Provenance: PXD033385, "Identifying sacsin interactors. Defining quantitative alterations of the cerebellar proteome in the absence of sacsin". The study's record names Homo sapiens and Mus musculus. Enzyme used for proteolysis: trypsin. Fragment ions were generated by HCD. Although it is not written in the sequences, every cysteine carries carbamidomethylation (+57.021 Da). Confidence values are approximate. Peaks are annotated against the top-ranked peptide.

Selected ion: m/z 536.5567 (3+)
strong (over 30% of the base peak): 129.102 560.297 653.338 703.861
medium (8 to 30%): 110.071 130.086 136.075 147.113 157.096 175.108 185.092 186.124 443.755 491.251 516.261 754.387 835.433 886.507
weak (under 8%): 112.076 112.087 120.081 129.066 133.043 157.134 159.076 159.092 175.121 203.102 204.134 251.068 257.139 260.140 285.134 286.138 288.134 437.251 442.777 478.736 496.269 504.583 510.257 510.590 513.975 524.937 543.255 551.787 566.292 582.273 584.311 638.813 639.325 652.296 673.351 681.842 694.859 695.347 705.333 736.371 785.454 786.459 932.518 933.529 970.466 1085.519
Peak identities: 129.10 y1-H2O+, 130.09 y1-NH3+, 147.11 y1+, 136.08 imm. Y, 186.12 y2-H2O+, 133.04 imm. C(cam), 736.37 y6+, 1085.52 y9+, 652.30 y11++, 543.26 y9++, 204.13 y2+, 112.09 imm. R-NH3, 120.08 imm. F
Shortlist: {"SGCSMGEYFRDNGK": "medium, 80%", "something unlisted": "very low, 20%"}